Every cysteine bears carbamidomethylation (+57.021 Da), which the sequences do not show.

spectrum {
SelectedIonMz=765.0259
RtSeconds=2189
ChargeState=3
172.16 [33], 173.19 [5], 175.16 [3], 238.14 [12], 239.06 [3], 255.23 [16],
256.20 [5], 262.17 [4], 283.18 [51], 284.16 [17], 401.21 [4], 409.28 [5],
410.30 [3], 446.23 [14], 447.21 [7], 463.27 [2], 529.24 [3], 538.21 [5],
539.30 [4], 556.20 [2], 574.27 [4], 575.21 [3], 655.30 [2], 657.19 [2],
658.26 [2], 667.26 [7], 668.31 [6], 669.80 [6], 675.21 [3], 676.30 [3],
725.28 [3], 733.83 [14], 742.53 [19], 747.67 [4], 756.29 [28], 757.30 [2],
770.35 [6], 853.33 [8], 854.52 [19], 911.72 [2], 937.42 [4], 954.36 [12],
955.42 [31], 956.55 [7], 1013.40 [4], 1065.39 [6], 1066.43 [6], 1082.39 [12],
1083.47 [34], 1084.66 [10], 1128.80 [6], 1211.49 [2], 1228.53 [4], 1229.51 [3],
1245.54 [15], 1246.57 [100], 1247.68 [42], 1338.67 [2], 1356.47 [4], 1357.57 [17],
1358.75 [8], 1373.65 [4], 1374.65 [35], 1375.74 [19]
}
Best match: NPVCHFVTPLDGSVDVDEHR
Estimated confidence: almost certain
Calculated mass: 2292.0593 Da
Precursor mass error: -1.5 ppm
Source protein: MLX-interacting protein (MLXIP, Q9HAP2)
Ions assigned:
y1 175.16
a3 283.18
y5 655.30
y6 770.35
b7 854.52
b8-H2O 937.42
b8 955.42
y9 1013.40
y12 1338.67

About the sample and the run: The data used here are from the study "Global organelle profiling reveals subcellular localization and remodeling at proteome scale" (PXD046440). The study covers Homo sapiens and Human coronavirus OC43. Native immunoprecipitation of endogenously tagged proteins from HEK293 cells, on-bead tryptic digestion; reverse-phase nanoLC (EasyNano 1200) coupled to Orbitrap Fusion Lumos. The sample: strain: HEK293; material: cells. The enzyme used for digestion was trypsin. Mass spectrometer Orbitrap Fusion Lumos, fragmentation HCD. Low-resolution MS/MS; allow 0.5 m/z on fragment masses.